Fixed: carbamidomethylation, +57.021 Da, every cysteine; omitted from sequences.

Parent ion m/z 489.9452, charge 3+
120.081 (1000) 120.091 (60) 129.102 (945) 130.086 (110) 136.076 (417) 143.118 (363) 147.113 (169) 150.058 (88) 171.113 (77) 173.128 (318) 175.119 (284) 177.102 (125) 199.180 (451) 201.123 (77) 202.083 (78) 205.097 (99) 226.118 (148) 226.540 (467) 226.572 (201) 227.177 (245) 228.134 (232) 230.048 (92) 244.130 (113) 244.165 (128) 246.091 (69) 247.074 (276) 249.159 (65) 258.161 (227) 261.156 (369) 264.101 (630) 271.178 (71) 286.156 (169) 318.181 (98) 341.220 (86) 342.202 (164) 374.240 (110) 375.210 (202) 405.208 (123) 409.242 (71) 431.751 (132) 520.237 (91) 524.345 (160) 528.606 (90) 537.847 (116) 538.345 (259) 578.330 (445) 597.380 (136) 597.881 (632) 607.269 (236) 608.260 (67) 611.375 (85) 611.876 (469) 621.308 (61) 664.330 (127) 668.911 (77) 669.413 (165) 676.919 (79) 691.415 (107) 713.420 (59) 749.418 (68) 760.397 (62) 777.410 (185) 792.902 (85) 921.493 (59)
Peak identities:
* 147.113 = y1 +K
* 261.156 = y2 +N
* 374.240 = y3 +L
* 578.330 = y5 +GF
* 691.415 = y6 +L
* 777.410 = b6
* 129.102 = y1-18
* 130.086 = y1-17
* 244.130 = y2-17
* 760.397 = b6-17
* 749.418 = a6
* 318.181 = internal-LGF
* 120.081 = imm(F)
* 136.076 = imm(Y)
Proposed sequence: IKKDEYLGFLNK [highly likely]
Molecular formula: C69H110N16O19
Calculated monoisotopic mass: 1466.8133 Da
Precursor error: +0.3 ppm
Intensity explained: 32%
Protein match: DAK2 domain-containing protein (CBS1_08250, A0ABX5QTW3)
Location: 453-464
Organism: Fervidobacterium changbaicum
Neutral mass: 1466.814 Da

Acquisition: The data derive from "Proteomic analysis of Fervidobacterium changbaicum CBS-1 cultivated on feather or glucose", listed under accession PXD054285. The material is from Fervidobacterium changbaicum. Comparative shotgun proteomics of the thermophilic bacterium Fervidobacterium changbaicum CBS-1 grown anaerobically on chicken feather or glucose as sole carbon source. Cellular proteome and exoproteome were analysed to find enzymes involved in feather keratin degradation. Proteolytic enzyme: trypsin. Recorded on Orbitrap Exploris 480.